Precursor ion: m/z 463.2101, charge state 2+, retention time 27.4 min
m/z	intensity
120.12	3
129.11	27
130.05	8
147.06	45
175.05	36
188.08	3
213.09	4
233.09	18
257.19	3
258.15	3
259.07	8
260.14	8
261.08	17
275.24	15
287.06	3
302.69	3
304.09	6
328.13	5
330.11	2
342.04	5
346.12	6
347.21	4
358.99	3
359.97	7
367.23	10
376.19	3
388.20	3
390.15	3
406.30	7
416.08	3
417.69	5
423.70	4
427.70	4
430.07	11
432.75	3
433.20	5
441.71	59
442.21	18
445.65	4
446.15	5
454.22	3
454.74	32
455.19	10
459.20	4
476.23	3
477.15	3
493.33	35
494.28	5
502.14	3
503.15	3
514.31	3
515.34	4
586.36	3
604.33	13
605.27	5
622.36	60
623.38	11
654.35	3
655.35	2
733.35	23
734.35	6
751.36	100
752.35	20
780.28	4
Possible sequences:
1. [Carbamyl]-MEESMKK (90%)
Modifications: carbamylation on the N-terminus; Molecular formula: C36H64N10O14S2; Precursor error: +1.2 ppm; Matched intensity: 59%; Bond coverage: 5 of 6; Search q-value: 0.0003; Protein: Heterogeneous nuclear ribonucleoprotein M (HNRNPM, P52272); Position in protein: 121-127; Organism: Homo sapiens; Observed mass: 924.406 Da
Interpreted peaks:
ion	m/z
y6	751.36
y5	622.36
a1 or y1	147.06
b1	175.05
y4	493.33
y1-H2O	129.11
y6-H2O	733.35
y6 iso1	752.35
y2	275.24
y5-H2O	604.33
y5 iso1	623.38
p-NH3 2+	455.19
y6-H2O 2+	367.23
y3	406.30
b2	304.09
b3	433.20
y4 iso1	494.28
b4-H2O	502.14
y2-H2O	257.19
y3-H2O	388.20
y4-NH3	476.23

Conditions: The material is from Homo sapiens. Cleavage enzyme: trypsin. Acquired on Orbitrap Fusion Lumos with HCD. Fragments were measured at unit resolution, so match them within 0.5 m/z.